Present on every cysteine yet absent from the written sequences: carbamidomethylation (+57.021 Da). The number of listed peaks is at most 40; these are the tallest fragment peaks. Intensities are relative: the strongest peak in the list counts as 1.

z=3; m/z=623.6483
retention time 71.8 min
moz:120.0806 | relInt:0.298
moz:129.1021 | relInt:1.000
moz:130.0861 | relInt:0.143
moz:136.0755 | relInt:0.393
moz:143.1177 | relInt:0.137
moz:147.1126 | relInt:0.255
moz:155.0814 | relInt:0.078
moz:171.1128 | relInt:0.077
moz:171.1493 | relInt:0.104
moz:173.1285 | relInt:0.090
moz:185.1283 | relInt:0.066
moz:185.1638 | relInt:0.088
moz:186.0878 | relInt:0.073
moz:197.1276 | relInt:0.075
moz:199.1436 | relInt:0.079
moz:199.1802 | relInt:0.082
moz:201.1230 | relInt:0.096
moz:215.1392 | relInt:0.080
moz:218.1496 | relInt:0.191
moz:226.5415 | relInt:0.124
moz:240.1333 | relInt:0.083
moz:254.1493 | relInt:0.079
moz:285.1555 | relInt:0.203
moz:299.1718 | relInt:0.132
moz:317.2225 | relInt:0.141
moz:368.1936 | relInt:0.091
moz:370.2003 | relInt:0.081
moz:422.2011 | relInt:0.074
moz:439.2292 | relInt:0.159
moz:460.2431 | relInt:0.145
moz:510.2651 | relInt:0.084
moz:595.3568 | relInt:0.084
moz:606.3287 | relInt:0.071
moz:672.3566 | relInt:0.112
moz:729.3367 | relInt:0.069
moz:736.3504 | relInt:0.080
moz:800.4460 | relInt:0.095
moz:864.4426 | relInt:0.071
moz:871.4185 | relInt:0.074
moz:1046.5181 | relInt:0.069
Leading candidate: KEDLENYLKM[+15.9949]LEEAK - 90%
Modified residues: oxidation on M10
Calculated mass: 1867.9237 Da
Mass error: -0.4 ppm
Bond coverage: 5 of 14
Protein's organism: Fervidobacterium pennivorans
Observed mass: 1867.923 Da
Residues the ladder does not order: K1-N6, Y7-L8, M10-E13
Identified fragments: 147.1126 (y1+ +K), 218.1496 (y2+ +A), 736.3504 (y6+), 864.4426 (y7+ +K), 729.3367 (b6+), 129.1021 (y1-H2O+), 130.0861 (y1-NH3+), 201.1230 (y2-NH3+), 672.3566 (y6-CH4SO+), 800.4460 (y7-CH4SO+), 240.1333 (b2-H2O+), 136.0755 (Y immonium)

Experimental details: This one is from Fervidobacterium pennivorans DSM 9078. Experimental condition: strain: DSM 9078; genome: CP003260. Proteolytic enzyme: trypsin. The data come from Orbitrap Exploris 480.